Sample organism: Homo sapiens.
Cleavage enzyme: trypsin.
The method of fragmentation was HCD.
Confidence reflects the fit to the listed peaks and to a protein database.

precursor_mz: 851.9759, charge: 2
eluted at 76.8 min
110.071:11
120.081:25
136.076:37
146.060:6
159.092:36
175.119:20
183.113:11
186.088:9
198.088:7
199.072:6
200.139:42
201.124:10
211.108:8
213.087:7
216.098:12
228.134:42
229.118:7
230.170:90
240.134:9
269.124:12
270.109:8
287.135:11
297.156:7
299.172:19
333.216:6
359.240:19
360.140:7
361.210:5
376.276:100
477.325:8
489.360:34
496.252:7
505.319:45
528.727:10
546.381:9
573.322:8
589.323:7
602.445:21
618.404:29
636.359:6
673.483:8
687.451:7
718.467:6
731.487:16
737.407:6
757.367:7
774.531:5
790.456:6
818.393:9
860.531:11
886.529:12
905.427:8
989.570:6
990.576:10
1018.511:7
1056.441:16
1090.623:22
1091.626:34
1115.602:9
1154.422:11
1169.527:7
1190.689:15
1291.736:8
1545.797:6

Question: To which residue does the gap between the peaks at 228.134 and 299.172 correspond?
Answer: Spacing 71.038 -> alanine (A), residue mass 71.037.

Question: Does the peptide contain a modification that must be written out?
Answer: Yes. On the peptide: a TMT 6/10/11-plex tag on K13.

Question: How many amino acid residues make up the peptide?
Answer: Peptide length = 13 residues.

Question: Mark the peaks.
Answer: 376.276 = y1+; 230.170 = tag ion; 505.319 = y2+; 200.139 = a2+; 228.134 = b2+; 618.404 = y3+; 1090.623 = y7+; 299.172 = b3+; 731.487 = y4+; 269.124 = int. ANT-H2O; 860.531 = y5+; 287.135 = int. ANT; 211.108 = b2-NH3+; 360.140 = int. TEE; 496.252 = b5-H2O+; 989.570 = y6+

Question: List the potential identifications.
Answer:
#1 NLANTVTEEILEK(tmt): near certain

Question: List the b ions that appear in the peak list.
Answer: b2 and b3.